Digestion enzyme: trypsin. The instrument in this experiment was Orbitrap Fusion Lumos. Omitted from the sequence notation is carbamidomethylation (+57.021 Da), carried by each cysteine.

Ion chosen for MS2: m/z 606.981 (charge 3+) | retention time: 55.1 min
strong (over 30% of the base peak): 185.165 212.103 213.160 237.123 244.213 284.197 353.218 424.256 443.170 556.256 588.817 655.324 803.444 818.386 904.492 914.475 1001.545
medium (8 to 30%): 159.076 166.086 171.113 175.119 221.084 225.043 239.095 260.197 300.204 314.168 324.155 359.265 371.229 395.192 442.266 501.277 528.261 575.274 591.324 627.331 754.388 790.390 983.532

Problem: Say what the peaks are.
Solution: 260.197 -> y2 +IK, 359.265 -> y3 +V, 803.444 -> y7, 904.492 -> y8 +T, 1001.545 -> y9 +P, 501.277 -> y9^2, 443.170 -> b4, 556.256 -> b5 +I, 655.324 -> b6 +V, 818.386 -> b7 +Y, 983.532 -> y9-H2O, 591.324 -> b6-CH4SO, 754.388 -> b7-CH4SO, 528.261 -> a5, 627.331 -> a6, 790.390 -> a7, 159.076 -> GT internal, 185.165 -> IV-CO internal, 213.160 -> IV internal

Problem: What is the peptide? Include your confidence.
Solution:
#1 M(+15.99)GTHIVYPTGNCIVIK (prob. 99%)

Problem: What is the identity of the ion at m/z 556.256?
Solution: Peak at m/z 556.256, assigned b5: the first 5 residues (MGTHI), charge 1+.

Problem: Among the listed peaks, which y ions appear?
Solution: y2, y3, y7, y8 and y9.